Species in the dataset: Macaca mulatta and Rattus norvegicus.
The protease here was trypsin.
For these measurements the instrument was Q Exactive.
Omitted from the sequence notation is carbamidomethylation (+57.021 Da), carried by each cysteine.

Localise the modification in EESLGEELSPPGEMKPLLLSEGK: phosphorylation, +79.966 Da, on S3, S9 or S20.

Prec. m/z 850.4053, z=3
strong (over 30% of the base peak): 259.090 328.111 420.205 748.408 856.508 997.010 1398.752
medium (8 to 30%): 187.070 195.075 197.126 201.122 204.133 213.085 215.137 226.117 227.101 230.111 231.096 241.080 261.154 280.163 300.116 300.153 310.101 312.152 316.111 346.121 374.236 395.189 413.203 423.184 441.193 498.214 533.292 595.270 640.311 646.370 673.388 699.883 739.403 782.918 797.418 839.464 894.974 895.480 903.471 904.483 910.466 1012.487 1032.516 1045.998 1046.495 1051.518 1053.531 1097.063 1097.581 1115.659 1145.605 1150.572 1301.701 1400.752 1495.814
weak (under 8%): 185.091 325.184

The site is S9, that is, EESLGEELS[+79.9663]PPGEMKPLLLSEGK. b3 at 346.121 and y19(2+) at 1045.998 will fit S9 but will not fit S3. Looking at y4 at 420.205, y14(2+) at 748.408 and y8 at 856.508, the match is with S9, not with S20.

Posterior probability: 99%
Peaks accounted for:
- y2, 204.133
- y4, 420.205
- y5, 533.292
- y6, 646.370
- y8, 856.508
- y12, 1301.701
- y13, 1398.752
- y13(2+), 699.883
- y14, 1495.814
- y14(2+), 748.408
- y19(2+), 1045.998
- b2, 259.090
- b3, 346.121
- y14-H2O(2+), 739.403
- y15-H3PO4(2+), 782.918
- y16-H3PO4(2+), 839.464
- y19-H3PO4(2+), 997.010
- y21-H3PO4(2+), 1097.063
- b2-H2O, 241.080
- b3-H2O, 328.111
- b4-H2O, 441.193
- b5-H2O, 498.214
- a2, 231.096
- int(GE), 187.070
- int(SL), 201.122
- int(LGE), 300.153
- int(GEE), 316.111
- int(PPGEMK), 640.311
- y19(2+) iso1, 1046.495